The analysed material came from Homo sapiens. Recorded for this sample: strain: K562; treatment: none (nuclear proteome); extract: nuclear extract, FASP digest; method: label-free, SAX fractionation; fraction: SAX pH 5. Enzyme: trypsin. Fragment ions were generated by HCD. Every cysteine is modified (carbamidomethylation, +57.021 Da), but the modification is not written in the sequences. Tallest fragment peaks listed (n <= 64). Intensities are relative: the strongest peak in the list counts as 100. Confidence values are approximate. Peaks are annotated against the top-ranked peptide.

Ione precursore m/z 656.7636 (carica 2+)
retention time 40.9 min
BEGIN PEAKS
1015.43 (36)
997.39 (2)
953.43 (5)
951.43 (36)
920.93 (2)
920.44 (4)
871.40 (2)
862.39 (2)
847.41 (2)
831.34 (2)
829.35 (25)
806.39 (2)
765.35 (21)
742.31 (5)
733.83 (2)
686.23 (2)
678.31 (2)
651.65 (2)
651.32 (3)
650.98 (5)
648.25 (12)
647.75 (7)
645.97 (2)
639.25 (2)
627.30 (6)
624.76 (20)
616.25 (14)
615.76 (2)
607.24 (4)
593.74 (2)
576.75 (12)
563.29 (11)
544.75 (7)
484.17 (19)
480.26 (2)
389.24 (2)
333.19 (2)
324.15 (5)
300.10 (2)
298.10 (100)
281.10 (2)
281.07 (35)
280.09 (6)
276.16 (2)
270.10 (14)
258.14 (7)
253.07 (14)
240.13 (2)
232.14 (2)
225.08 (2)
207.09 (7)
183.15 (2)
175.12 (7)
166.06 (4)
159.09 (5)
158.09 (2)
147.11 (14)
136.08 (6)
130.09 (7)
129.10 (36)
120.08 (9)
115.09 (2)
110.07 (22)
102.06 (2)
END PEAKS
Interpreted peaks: 175.12 (y1 +R), 232.14 (y2 +G), 333.19 (y3 +T), 480.26 (y4 +F), 627.30 (y5 +M[+15.9949]), 742.31 (y6 +D), 829.35 (y7 +S), 1015.43 (y8 +W), 576.75 (y9++ +H), 298.10 (b2 +CH), 484.17 (b3 +W), 686.23 (b5 +SD), 158.09 (y1-NH3), 563.29 (y5-CH4SO), 678.31 (y6-CH4SO), 765.35 (y7-CH4SO), 951.43 (y8-CH4SO), 544.75 (y9-CH4SO++), 280.09 (b2-H2O), 270.10 (a2), 624.76 (precursor-CH4SO++), 647.75 (precursor-H2O++), 648.25 (precursor-NH3++), 324.15 (internal HW), 110.07 (immonium H), 120.08 (immonium F), 159.09 (immonium W)
Peptide candidates: {"CHWSDM[+15.9949]FTGR": "99%"}
Formula: C55H77N17O17S2; Monoisotopic mass: 1311.5125 Da; Precursor mass error: +0.1 ppm; Backbone bonds with an ion: 9 of 9; Protein match: Ran GTPase-activating protein 1 (RANGAP1, P46060); Position in protein: 82-91; Observed mass: 1311.513 Da